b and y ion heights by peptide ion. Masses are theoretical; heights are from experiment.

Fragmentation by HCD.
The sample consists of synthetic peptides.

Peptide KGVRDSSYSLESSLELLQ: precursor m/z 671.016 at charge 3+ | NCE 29
MZ=147.076|INT=100 <y1> / MZ=260.160|INT=29 <y2> / MZ=490.743|INT=2 <b9^2> / MZ=547.285|INT=4 <b10^2> / MZ=556.320|INT=2 <b5> / MZ=611.807|INT=8 <b11^2> / MZ=643.352|INT=5 <b6> / MZ=655.323|INT=6 <b12^2>
MZ=698.839|INT=13 <b13^2> / MZ=755.381|INT=17 <b14^2> / MZ=789.435|INT=2 <y7> / MZ=819.902|INT=75 <b15^2> / MZ=876.444|INT=52 <b16^2> / MZ=932.986|INT=19 <b17^2> / MZ=1093.564|INT=3 <b10> / MZ=1222.606|INT=2 <b11>

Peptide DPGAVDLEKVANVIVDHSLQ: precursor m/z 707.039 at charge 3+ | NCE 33
MZ=147.076|INT=61 <y1> / MZ=213.087|INT=54 <b2> / MZ=260.160|INT=15 <y2> / MZ=270.108|INT=100 <b3> / MZ=341.146|INT=90 <b4> / MZ=347.193|INT=3 <y3> / MZ=440.214|INT=39 <b5> / MZ=484.251|INT=22 <y4>
MZ=512.775|INT=6 <y9^2> / MZ=548.288|INT=7 <b11^2> / MZ=555.241|INT=13 <b6> / MZ=599.278|INT=32 <y5> / MZ=605.309|INT=8 <b12^2> / MZ=654.843|INT=6 <b13^2> / MZ=661.875|INT=9 <y12^2> / MZ=668.325|INT=13 <b7>
MZ=698.347|INT=45 <y6> / MZ=711.385|INT=6 <b14^2> / MZ=726.396|INT=7 <y13^2> / MZ=760.920|INT=8 <b15^2> / MZ=782.938|INT=12 <y14^2> / MZ=797.368|INT=20 <b8> / MZ=811.431|INT=57 <y7> / MZ=818.433|INT=3 <b16^2>
MZ=840.452|INT=27 <y15^2> / MZ=889.986|INT=29 <y16^2> / MZ=910.499|INT=16 <y8> / MZ=925.505|INT=16 <y17^2> / MZ=930.479|INT=7 <b18^2> / MZ=954.015|INT=20 <y18^2> / MZ=1024.542|INT=25 <y9> / MZ=1095.579|INT=32 <y10>
MZ=1194.648|INT=11 <y11> / MZ=1322.743|INT=3 <y12>

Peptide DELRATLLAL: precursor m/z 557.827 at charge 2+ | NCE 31
MZ=132.102|INT=42 <y1> / MZ=203.139|INT=61 <y2> / MZ=245.077|INT=4 <b2> / MZ=316.223|INT=3 <y3> / MZ=343.677|INT=3 <b6^2> / MZ=400.219|INT=6 <b7^2> / MZ=456.761|INT=6 <b8^2> / MZ=492.280|INT=1 <b9^2>
MZ=514.262|INT=3 <b4> / MZ=585.299|INT=3 <b5> / MZ=686.347|INT=12 <b6> / MZ=799.431|INT=80 <b7> / MZ=912.515|INT=100 <b8> / MZ=983.552|INT=47 <b9>

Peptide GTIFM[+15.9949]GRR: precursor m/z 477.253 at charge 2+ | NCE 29
MZ=159.076|INT=34 <b2> / MZ=175.119|INT=100 <y1> / MZ=272.160|INT=27 <b3> / MZ=341.676|INT=26 <y5^2> / MZ=388.242|INT=23 <y3> / MZ=398.218|INT=18 <y6^2> / MZ=419.229|INT=3 <b4> / MZ=448.742|INT=5 <y7^2>
MZ=535.277|INT=13 <y4> / MZ=682.345|INT=20 <y5> / MZ=779.387|INT=26 <b7>

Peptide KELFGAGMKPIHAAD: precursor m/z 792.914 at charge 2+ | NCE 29
MZ=205.082|INT=2 <y2> / MZ=258.145|INT=25 <b2> / MZ=276.119|INT=5 <y3> / MZ=371.229|INT=48 <b3> / MZ=413.178|INT=69 <y4> / MZ=470.239|INT=3 <y9^2> / MZ=505.758|INT=4 <y10^2> / MZ=518.297|INT=30 <b4>
MZ=526.262|INT=4 <y5> / MZ=534.269|INT=5 <y11^2> / MZ=575.319|INT=10 <b5> / MZ=607.803|INT=10 <y12^2> / MZ=623.315|INT=69 <y6> / MZ=646.356|INT=36 <b6> / MZ=655.358|INT=100 <b12^2> / MZ=664.345|INT=32 <y13^2>
MZ=690.876|INT=93 <b13^2> / MZ=703.377|INT=8 <b7> / MZ=726.395|INT=69 <b14^2> / MZ=728.866|INT=16 <y14^2> / MZ=751.410|INT=20 <y7> / MZ=834.418|INT=20 <b8> / MZ=882.450|INT=8 <y8> / MZ=939.472|INT=45 <y9>
MZ=962.513|INT=25 <b9> / MZ=1010.509|INT=28 <y10> / MZ=1059.566|INT=4 <b10> / MZ=1067.530|INT=61 <y11> / MZ=1172.650|INT=21 <b11> / MZ=1214.599|INT=40 <y12> / MZ=1309.708|INT=5 <b12> / MZ=1327.683|INT=16 <y13>
MZ=1456.725|INT=4 <y14>

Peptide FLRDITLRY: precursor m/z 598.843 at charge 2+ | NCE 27
MZ=182.081|INT=33 <y1> / MZ=261.160|INT=15 <b2> / MZ=338.182|INT=4 <y2> / MZ=373.713|INT=5 <b6^2> / MZ=417.261|INT=19 <b3> / MZ=451.266|INT=9 <y3> / MZ=468.767|INT=8 <y7^2> / MZ=508.306|INT=100 <b8^2>
MZ=525.309|INT=6 <y8^2> / MZ=532.288|INT=43 <b4> / MZ=552.314|INT=17 <y4> / MZ=645.372|INT=14 <b5> / MZ=665.398|INT=53 <y5> / MZ=746.420|INT=19 <b6> / MZ=780.425|INT=36 <y6> / MZ=859.504|INT=36 <b7>